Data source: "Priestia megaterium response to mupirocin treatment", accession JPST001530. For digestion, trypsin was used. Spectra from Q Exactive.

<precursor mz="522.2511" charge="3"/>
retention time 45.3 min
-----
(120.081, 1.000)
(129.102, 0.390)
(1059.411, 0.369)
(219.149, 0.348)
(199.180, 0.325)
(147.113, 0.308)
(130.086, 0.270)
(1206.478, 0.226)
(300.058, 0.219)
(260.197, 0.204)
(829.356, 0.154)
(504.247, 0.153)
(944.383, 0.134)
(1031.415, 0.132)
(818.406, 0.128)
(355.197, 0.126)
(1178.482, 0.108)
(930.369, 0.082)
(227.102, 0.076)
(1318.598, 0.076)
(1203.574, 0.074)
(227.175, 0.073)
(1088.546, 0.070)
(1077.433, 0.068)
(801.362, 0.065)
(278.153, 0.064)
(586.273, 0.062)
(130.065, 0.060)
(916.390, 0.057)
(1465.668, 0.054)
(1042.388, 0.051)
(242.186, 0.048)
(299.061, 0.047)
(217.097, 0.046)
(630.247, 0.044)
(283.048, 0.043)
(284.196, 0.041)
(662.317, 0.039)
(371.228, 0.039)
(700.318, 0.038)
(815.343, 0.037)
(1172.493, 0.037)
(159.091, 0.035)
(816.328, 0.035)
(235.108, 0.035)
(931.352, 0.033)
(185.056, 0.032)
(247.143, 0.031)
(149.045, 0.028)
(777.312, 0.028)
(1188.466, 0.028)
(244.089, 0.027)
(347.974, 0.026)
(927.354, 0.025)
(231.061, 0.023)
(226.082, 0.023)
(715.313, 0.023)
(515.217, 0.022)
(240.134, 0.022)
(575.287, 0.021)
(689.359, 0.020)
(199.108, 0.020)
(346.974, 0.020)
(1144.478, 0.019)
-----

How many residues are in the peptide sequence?
It contains 12 residues.

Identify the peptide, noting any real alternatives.
VFDDNERWNEIK, probability 0.99

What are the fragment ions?
immonium F 120.081; y1-H2O+ 129.102; y1-NH3+ 130.086; y1+ 147.113; immonium W 159.091; a2+ 219.149; y2-H2O+ 242.186; b2+ 247.143; y2+ 260.197; y3-H2O+ 371.228; internal DNER 515.217; internal NERW 586.273; y5+ 689.359; y8+ 1088.546; y9+ 1203.574; y10+ 1318.598; y11+ 1465.668
Probable second peptide in the scan: LIGVSAPEKM/2 at m/z 522.79, with b2+ 227.175; y2+ 278.153; b3+ 284.196; y4+ 504.247; y5+ 575.287; y6+ 662.317; y8+ 818.406